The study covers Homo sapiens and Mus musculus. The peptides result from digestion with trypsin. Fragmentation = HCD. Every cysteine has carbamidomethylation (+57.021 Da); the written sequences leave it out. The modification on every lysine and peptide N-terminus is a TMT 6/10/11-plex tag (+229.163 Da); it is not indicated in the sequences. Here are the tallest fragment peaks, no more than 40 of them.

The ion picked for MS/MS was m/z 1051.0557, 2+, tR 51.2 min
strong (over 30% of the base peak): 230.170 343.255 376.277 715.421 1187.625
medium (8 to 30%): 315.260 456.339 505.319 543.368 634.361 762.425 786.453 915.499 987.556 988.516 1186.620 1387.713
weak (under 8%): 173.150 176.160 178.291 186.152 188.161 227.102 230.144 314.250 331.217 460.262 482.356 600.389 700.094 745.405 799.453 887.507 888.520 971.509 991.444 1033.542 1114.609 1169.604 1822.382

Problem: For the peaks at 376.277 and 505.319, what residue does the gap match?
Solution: The gap amounts to 129.042; the matching residue is glutamate (E) at residue mass 129.043.

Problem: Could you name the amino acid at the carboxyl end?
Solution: Lysine, i.e. K.

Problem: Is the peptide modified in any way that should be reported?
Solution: No, nothing to report.

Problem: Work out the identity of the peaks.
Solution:
376.28,y1+ +K
505.32,y2+ +E
634.36,y3+ +E
762.43,y4+ +Q
988.52,y6+ +PE
1186.62,y8+ +PT
343.26,b1+ +L
456.34,b2+ +I
543.37,b3+ +S
600.39,b4+ +G
715.42,b5+ +D
786.45,b6+ +A
915.50,b7+ +E
315.26,a1+
887.51,a7+
227.10,int. EP
230.17,tag ion

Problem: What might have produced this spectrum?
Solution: LISGDAEPTPEQEEK (prob. 0.99)

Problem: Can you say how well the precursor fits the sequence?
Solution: Referenced to the computed m/z of 1051.0569, the error is -1.1 ppm.

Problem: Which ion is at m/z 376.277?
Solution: The ion y1+ gives the peak at m/z 376.277; it corresponds to the last residue (K), charge 1+.

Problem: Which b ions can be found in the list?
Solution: b1, b2, b3, b4, b5, b6 and b7.